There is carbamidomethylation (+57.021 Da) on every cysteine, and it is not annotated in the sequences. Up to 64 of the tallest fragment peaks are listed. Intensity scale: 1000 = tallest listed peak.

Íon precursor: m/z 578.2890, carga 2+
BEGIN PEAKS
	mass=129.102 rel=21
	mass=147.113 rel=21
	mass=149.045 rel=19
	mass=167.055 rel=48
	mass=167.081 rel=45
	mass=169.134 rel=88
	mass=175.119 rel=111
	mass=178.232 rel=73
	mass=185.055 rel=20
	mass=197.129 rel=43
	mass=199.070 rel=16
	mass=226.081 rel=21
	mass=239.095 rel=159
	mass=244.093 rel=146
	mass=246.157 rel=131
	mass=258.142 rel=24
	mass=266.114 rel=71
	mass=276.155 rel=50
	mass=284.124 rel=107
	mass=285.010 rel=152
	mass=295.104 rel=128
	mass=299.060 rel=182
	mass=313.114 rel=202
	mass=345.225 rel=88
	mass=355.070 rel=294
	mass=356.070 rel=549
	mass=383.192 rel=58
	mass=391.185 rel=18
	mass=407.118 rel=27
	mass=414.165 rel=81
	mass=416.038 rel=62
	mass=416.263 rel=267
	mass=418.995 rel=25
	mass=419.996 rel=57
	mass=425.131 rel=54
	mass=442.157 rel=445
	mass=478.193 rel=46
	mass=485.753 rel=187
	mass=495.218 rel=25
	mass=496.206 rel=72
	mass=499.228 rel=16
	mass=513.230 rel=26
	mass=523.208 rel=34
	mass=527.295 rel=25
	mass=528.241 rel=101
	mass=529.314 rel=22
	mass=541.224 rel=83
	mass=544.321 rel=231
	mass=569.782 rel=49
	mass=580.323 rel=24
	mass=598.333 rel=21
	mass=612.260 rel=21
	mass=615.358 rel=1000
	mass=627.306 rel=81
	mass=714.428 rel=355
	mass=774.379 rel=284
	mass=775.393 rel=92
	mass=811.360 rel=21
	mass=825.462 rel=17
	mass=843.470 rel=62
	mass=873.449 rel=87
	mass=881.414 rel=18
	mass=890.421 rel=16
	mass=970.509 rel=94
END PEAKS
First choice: (pyro)-QSNEVAQAVAR
Reliability: almost certain
Elemental formula: C47H78N16O18 | Calculated monoisotopic mass: 1154.5680 Da | Precursor error: -3.9 ppm | Cleavages seen: 9 of 10 | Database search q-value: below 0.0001
What each peak is:
175.12 → y1
199.07 → b2
226.08 → NE-H2O internal
244.09 → NE internal
246.16 → y2
295.10 → b3-H2O
313.11 → b3
345.23 → y3
414.17 → a4
416.26 → y4
425.13 → b4-NH3
442.16 → b4
513.23 → a5
527.30 → y5-NH3
541.22 → b5
544.32 → y5
569.78 → p-NH3++
598.33 → y6-NH3
612.26 → b6
615.36 → y6
714.43 → y7
811.36 → b8
825.46 → y8-H2O
843.47 → y8

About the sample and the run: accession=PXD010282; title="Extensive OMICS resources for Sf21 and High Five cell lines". Organisms in this study: Spodoptera frugiperda and Trichoplusia ni. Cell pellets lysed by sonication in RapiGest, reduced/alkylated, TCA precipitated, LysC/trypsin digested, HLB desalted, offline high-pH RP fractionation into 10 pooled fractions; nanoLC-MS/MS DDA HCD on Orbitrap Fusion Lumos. Sample details: strain: High Five; material: cells; extract: tryptic peptides, high pH reversed-phase prefractionated; method: MaxQuant Andromeda peak list, HCD FTMS. Digest: trypsin. The software merged each recognised isotope cluster into one peak at charge 1.